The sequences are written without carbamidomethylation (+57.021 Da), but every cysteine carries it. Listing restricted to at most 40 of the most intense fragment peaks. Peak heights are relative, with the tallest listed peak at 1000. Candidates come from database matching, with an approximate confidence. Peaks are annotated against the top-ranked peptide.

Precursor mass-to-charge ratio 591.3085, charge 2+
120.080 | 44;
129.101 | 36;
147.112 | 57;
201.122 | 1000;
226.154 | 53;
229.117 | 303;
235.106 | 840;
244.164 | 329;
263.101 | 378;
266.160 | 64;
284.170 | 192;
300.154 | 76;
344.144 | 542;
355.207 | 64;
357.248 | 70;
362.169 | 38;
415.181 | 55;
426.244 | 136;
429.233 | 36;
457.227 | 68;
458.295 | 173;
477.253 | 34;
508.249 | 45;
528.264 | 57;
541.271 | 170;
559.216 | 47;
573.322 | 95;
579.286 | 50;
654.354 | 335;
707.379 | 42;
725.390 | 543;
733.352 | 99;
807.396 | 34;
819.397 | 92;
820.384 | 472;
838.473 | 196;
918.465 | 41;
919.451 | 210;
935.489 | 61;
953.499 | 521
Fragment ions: y1 +K at 147.112, y2 +H at 284.170, y3 +A at 355.207, y4 +A at 426.244, y5 +D at 541.271, y6 +L at 654.354, y7 +A at 725.390, y8 +L at 838.473, y9 +D at 953.499, y9^2 at 477.253, b2 +DI at 229.117, b3 +D at 344.144, b4 +L at 457.227, b5 +A at 528.264, y1-H2O at 129.101, y2-H2O at 266.160, y7-H2O at 707.379, y9-H2O at 935.489, a2 at 201.122, a4 at 429.233, int DLA at 300.154
Matches:
* DIDLALDAAHK: high, 99%
PTMs: none
Elemental formula: C51H84N14O18
Precursor mass error: -5.4 ppm
Explained intensity: 59%
Bonds covered: 9 of 10

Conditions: The digestion used trypsin. Spectra were recorded on Orbitrap Fusion Lumos using HCD fragmentation.